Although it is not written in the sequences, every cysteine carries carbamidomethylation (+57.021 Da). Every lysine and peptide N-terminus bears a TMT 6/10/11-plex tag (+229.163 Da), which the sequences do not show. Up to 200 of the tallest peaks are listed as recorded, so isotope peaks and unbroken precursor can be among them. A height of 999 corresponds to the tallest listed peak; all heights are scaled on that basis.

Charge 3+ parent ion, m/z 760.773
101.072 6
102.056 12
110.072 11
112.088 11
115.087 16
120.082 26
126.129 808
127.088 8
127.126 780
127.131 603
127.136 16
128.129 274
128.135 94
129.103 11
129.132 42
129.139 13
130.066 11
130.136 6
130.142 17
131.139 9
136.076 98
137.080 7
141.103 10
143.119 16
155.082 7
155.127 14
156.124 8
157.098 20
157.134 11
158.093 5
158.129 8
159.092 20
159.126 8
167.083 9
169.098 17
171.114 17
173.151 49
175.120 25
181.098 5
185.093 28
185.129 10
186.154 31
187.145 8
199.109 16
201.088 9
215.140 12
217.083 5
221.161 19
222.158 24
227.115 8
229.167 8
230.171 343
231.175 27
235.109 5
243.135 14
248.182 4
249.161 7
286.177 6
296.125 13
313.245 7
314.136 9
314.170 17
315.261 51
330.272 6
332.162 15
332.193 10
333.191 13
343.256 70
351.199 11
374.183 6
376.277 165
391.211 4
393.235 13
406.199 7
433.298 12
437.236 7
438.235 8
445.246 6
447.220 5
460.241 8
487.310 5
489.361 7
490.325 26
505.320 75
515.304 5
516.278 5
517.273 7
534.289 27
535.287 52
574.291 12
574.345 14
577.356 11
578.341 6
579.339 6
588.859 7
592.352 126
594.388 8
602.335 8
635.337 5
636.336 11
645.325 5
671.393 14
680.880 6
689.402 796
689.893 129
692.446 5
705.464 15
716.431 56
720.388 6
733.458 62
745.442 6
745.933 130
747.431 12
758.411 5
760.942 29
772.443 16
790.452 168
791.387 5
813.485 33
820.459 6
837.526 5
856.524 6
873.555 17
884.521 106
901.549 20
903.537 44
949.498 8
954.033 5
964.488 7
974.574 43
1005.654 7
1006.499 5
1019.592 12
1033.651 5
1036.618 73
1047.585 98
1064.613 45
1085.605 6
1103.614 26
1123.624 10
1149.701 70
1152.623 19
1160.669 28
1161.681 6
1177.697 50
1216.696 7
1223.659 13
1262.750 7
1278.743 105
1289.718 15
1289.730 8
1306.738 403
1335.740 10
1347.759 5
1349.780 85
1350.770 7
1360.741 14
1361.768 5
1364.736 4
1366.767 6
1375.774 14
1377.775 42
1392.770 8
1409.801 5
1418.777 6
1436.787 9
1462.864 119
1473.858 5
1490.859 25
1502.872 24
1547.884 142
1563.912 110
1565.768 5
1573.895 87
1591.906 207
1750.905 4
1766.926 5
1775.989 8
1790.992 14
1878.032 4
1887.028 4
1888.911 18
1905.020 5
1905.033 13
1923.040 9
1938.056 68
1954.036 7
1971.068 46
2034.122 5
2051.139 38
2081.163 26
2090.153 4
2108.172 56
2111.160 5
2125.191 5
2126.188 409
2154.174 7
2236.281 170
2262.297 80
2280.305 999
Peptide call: IFSRPAYIEALTPSEK 99%
Formula: C100[13C]8H172N22[15N]2O29; Protein match: Glutathione S-transferase (sspA, Q0K6A8); Precursor neutral mass: 2279.297 Da
Fragment ions: immonium E at 102.056 | immonium R-NH3 at 112.088 | immonium F at 120.082 | reporter ion at 126.129 | reporter ion at 127.126 | reporter ion at 127.131 | reporter ion at 127.136 | reporter ion at 128.129 | reporter ion at 128.135 | reporter ion at 129.132 | reporter ion at 129.139 | reporter ion at 130.136 | reporter ion at 130.142 | reporter ion at 131.139 | immonium Y at 136.076 | immonium Y isotope at 137.080 | internal PA-CO at 141.103 | internal PS-CO at 157.098 | internal AL-CO at 157.134 | internal PS-H2O at 167.083 | internal PA at 169.098 | internal TP-CO at 171.114 | internal TP-H2O at 181.098 | internal PS at 185.093 | internal AL at 185.129 | internal LT-CO at 187.145 | internal TP at 199.109 | internal EA at 201.088 | internal LT at 215.140 | internal SE at 217.083 | cleaved tag at 230.171 | cleaved tag isotope at 231.175 | internal FS at 235.109 | internal IE at 243.135 | internal ALT at 286.177 | internal PSE-H2O at 296.125 | internal PSE at 314.136 | internal IEA at 314.170 | a(1) at 315.261 | internal PAY at 332.162 | b(1) at 343.256 | y(1) at 376.277 | internal FSR at 391.211 | internal YIE at 406.199 | internal PAYI at 445.246 | y(2)-H2O at 487.310 | b(2) at 490.325 | y(2) at 505.320 | internal PAYIE at 574.291 | y(3)-H2O at 574.345 | b(3) at 577.356 | y(3) at 592.352 | internal PAYIEA at 645.325 | y(4)-H2O at 671.393 | b(10)-NH3²⁺ at 680.880 | y(4) at 689.402 | a(4) at 705.464 | b(4)-NH3 at 716.431 | b(4) at 733.458 | b(11)²⁺ at 745.933 | y(5)-H2O at 772.443 | y(5) at 790.452 | b(5)-NH3 at 813.485 | a(6) at 873.555 | b(6)-NH3 at 884.521 | b(6) at 901.549 | y(6) at 903.537 | y(7) at 974.574 | a(7) at 1036.618 | b(7)-NH3 at 1047.585 | b(7) at 1064.613 | y(8)-H2O at 1085.605 | y(8) at 1103.614 | a(8) at 1149.701 | b(8)-NH3 at 1160.669 | b(8)-NH3 isotope at 1161.681 | b(8) at 1177.697 | y(9) at 1216.696 | a(9) at 1278.743 | b(9)-NH3 at 1289.718 | b(9) at 1306.738 | a(10) at 1349.780 | b(10)-NH3 at 1360.741 | b(10) at 1377.775 | a(11) at 1462.864 | b(11) at 1490.859 | a(12) at 1563.912 | b(12)-H2O at 1573.895 | b(12) at 1591.906 | b(14) at 1775.989 | y(14) at 1790.992 | b(15)-H2O at 1887.028 | b(15) at 1905.033 | y(15) at 1938.056 | p at 2280.305

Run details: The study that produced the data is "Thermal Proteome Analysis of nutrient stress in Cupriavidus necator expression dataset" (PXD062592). Biological source: Cupriavidus necator H16. The digesting enzyme was trypsin. Spectrometer: Q Exactive. The software merged each recognised isotope cluster into one peak at charge 1.